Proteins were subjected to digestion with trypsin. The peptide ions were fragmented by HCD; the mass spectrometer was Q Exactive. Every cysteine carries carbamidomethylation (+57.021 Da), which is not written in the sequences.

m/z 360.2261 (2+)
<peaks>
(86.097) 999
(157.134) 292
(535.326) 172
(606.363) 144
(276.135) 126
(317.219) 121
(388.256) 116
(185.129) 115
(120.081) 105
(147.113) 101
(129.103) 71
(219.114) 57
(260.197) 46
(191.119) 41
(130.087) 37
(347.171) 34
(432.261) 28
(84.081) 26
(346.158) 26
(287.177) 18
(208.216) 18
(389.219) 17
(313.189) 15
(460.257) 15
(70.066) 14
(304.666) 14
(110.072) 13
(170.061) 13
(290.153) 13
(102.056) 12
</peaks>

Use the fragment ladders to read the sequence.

From precursor m/z 360.2261 and charge 2+, the neutral mass comes to 718.438 Da.

Take water plus a proton (19.018) as the start and read the y series from the C-terminus:
y1 147.113: +128.095 = K
y2 260.197: +113.084 = L/I
y3 317.219: +57.022 = G
y4 388.256: +71.037 = A
y5 535.326: +147.070 = F
y6 606.363: +71.037 = A
How far from the last y ion to MH+? 113.08 = L/I

The b ions, taken from the N-terminus, build up from a proton (1.007):
b2 185.129: +184.122 = a gap, perhaps A + L/I
b? 460.257: +275.128 = a gap, perhaps F + Q, or K + M(+15.99)
MH+ - H2O - last b ion: 241.18 = a gap, perhaps K + L/I

The matched sequence, LAFAGLK, has a theoretical mass of 718.438 Da. Caveat: nothing in these steps tells L from I.

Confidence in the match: 99%
What each peak is: 84.081 (immonium K-NH3) | 86.097 (immonium L/I) | 120.081 (immonium F) | 129.103 (y1-H2O+) | 130.087 (y1-NH3+) | 147.113 (y1+) | 157.134 (a2+) | 185.129 (b2+) | 191.119 (int AF-CO) | 219.114 (int AF) | 260.197 (y2+) | 276.135 (int FAG) | 290.153 (int AFA) | 317.219 (y3+) | 347.171 (int AFAG) | 388.256 (y4+) | 389.219 (int FAGL) | 432.261 (a5+) | 460.257 (b5+) | 535.326 (y5+) | 606.363 (y6+)